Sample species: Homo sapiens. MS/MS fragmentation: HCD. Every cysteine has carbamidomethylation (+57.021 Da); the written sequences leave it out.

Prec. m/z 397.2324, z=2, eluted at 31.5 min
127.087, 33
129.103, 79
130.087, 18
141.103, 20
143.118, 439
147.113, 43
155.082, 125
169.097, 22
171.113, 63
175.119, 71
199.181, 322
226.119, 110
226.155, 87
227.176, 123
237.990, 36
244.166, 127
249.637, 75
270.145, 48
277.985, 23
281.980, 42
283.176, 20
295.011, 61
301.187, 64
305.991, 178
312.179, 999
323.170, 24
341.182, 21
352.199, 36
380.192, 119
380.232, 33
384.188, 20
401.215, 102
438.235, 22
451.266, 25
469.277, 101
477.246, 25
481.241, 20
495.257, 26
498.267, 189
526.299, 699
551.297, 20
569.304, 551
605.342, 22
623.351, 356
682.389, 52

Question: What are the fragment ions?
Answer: 147.113 (y1 +K) | 244.166 (y2 +P) | 301.187 (y3 +G) | 469.277 (y5 +AP) | 526.299 (y6 +G) | 623.351 (y7 +P) | 312.179 (y7++) | 171.113 (b2 +GL) | 129.103 (y1-H2O) | 130.087 (y1-NH3) | 226.155 (y2-H2O) | 283.176 (y3-H2O) | 380.232 (y4-H2O) | 143.118 (a2) | 127.087 (internal PG-CO) | 141.103 (internal AP-CO) | 155.082 (internal PG) | 169.097 (internal AP) | 226.119 (internal PGA) | 323.170 (internal PGAP) | 380.192 (internal PGAPG) | 477.246 (internal PGAPGP)

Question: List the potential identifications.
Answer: GLPGAPGPK
Match probability: 0.99
Could also be: none in contention

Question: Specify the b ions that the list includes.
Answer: b2.

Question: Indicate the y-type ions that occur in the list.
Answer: y1, y2, y3, y5, y6 and y7.

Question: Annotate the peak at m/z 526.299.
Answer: The peak at m/z 526.299 is y6: the last 6 residues (GAPGPK), charge 1+.

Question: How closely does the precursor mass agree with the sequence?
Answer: The deviation from the calculated m/z of 397.2320 is +1.1 ppm.